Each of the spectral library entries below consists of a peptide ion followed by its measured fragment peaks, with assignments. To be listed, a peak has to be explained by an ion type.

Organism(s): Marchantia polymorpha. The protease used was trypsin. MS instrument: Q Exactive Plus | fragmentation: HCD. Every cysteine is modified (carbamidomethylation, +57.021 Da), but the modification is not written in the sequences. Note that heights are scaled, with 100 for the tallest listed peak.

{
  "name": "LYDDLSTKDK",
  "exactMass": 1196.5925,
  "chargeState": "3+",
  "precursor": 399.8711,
  "ions": [
  {"mz": 129.102, "intensity": 27, "assignment": "y1-H2O"},
  {"mz": 130.086, "intensity": 9, "assignment": "y1-NH3"},
  {"mz": 136.075, "intensity": 100, "assignment": "imm(Y)"},
  {"mz": 147.113, "intensity": 11, "assignment": "y1"},
  {"mz": 173.128, "intensity": 3, "assignment": "internal LS-CO"},
  {"mz": 183.113, "intensity": 2, "assignment": "internal LS-H2O"},
  {"mz": 201.123, "intensity": 7, "assignment": "internal LS"},
  {"mz": 203.066, "intensity": 6, "assignment": "internal DD-CO"},
  {"mz": 230.149, "intensity": 5, "assignment": "internal TK"},
  {"mz": 231.060, "intensity": 8, "assignment": "internal DD"},
  {"mz": 249.159, "intensity": 21, "assignment": "a2"},
  {"mz": 251.102, "intensity": 9, "assignment": "internal YD-CO"},
  {"mz": 262.139, "intensity": 9, "assignment": "y2"},
  {"mz": 277.154, "intensity": 3, "assignment": "b2"},
  {"mz": 279.097, "intensity": 10, "assignment": "internal YD"},
  {"mz": 344.145, "intensity": 3, "assignment": "internal DDL"},
  {"mz": 346.203, "intensity": 5, "assignment": "y6^2"},
  {"mz": 390.234, "intensity": 6, "assignment": "y3"},
  {"mz": 394.123, "intensity": 13, "assignment": "internal YDD"},
  {"mz": 403.715, "intensity": 4, "assignment": "y7^2"},
  {"mz": 432.208, "intensity": 5, "assignment": "internal STKD"},
  {"mz": 452.222, "intensity": 2, "assignment": "y8-H2O^2"},
  {"mz": 461.231, "intensity": 9, "assignment": "y8^2"},
  {"mz": 491.281, "intensity": 9, "assignment": "y4"},
  {"mz": 507.211, "intensity": 2, "assignment": "b4"},
  {"mz": 542.760, "intensity": 12, "assignment": "y9^2"},
  {"mz": 560.302, "intensity": 3, "assignment": "y5-H2O"},
  {"mz": 578.313, "intensity": 30, "assignment": "y5"},
  {"mz": 691.399, "intensity": 12, "assignment": "y6"},
  {"mz": 806.425, "intensity": 15, "assignment": "y7"},
  {"mz": 921.451, "intensity": 13, "assignment": "y8"}
]
}
Confidence: 0.99

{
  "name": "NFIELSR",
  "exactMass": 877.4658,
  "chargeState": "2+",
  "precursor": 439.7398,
  "ions": [
  {"mz": 112.087, "intensity": 5, "assignment": "imm(R-NH3)"},
  {"mz": 120.081, "intensity": 52, "assignment": "imm(F)"},
  {"mz": 158.092, "intensity": 9, "assignment": "y1-NH3"},
  {"mz": 175.118, "intensity": 27, "assignment": "y1"},
  {"mz": 201.123, "intensity": 56, "assignment": "internal LS"},
  {"mz": 215.139, "intensity": 7, "assignment": "internal IE-CO"},
  {"mz": 233.164, "intensity": 17, "assignment": "internal FI-CO"},
  {"mz": 234.123, "intensity": 80, "assignment": "a2"},
  {"mz": 243.133, "intensity": 7, "assignment": "internal IE"},
  {"mz": 245.092, "intensity": 4, "assignment": "b2-NH3"},
  {"mz": 245.124, "intensity": 7, "assignment": "y2-NH3"},
  {"mz": 261.158, "intensity": 6, "assignment": "internal FI"},
  {"mz": 262.118, "intensity": 21, "assignment": "b2"},
  {"mz": 262.151, "intensity": 8, "assignment": "y2"},
  {"mz": 375.237, "intensity": 26, "assignment": "y3"},
  {"mz": 486.267, "intensity": 11, "assignment": "y4-H2O"},
  {"mz": 504.277, "intensity": 82, "assignment": "y4"},
  {"mz": 617.362, "intensity": 100, "assignment": "y5"},
  {"mz": 764.437, "intensity": 16, "assignment": "y6"}
]
}
Confidence: 0.99

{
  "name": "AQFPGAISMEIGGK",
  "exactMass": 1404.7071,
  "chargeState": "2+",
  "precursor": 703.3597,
  "ions": [
  {"mz": 101.071, "intensity": 2, "assignment": "imm(Q)"},
  {"mz": 104.053, "intensity": 6, "assignment": "imm(M)"},
  {"mz": 120.081, "intensity": 12, "assignment": "imm(F)"},
  {"mz": 129.102, "intensity": 5, "assignment": "y1-H2O"},
  {"mz": 130.086, "intensity": 2, "assignment": "y1-NH3"},
  {"mz": 147.112, "intensity": 6, "assignment": "y1"},
  {"mz": 155.081, "intensity": 5, "assignment": "internal PG"},
  {"mz": 172.108, "intensity": 3, "assignment": "a2"},
  {"mz": 183.076, "intensity": 22, "assignment": "b2-NH3"},
  {"mz": 183.112, "intensity": 2, "assignment": "internal IS-H2O"},
  {"mz": 200.103, "intensity": 100, "assignment": "b2"},
  {"mz": 201.123, "intensity": 2, "assignment": "internal IS"},
  {"mz": 204.134, "intensity": 2, "assignment": "y2"},
  {"mz": 217.133, "intensity": 4, "assignment": "internal FP-CO"},
  {"mz": 226.118, "intensity": 9, "assignment": "internal PGA"},
  {"mz": 228.134, "intensity": 6, "assignment": "internal IGG"},
  {"mz": 245.128, "intensity": 3, "assignment": "internal FP"},
  {"mz": 261.155, "intensity": 8, "assignment": "y3"},
  {"mz": 302.149, "intensity": 4, "assignment": "internal FPG"},
  {"mz": 330.144, "intensity": 2, "assignment": "b3-NH3"},
  {"mz": 339.201, "intensity": 6, "assignment": "internal PGAI"},
  {"mz": 347.170, "intensity": 12, "assignment": "b3"},
  {"mz": 348.121, "intensity": 2, "assignment": "internal SME"},
  {"mz": 373.186, "intensity": 3, "assignment": "internal QFP"},
  {"mz": 374.172, "intensity": 2, "assignment": "internal MEI"},
  {"mz": 374.239, "intensity": 6, "assignment": "y4"},
  {"mz": 461.203, "intensity": 2, "assignment": "internal ISME"},
  {"mz": 503.281, "intensity": 4, "assignment": "y5"},
  {"mz": 530.278, "intensity": 34, "assignment": "y11^2"},
  {"mz": 603.812, "intensity": 16, "assignment": "y12^2"},
  {"mz": 634.323, "intensity": 4, "assignment": "y6"},
  {"mz": 721.354, "intensity": 18, "assignment": "y7"},
  {"mz": 834.439, "intensity": 8, "assignment": "y8"},
  {"mz": 905.470, "intensity": 5, "assignment": "y9"},
  {"mz": 962.494, "intensity": 16, "assignment": "y10"},
  {"mz": 1041.534, "intensity": 2, "assignment": "y11-H2O"},
  {"mz": 1059.548, "intensity": 56, "assignment": "y11"},
  {"mz": 1206.618, "intensity": 11, "assignment": "y12"}
]
}
Confidence: 0.99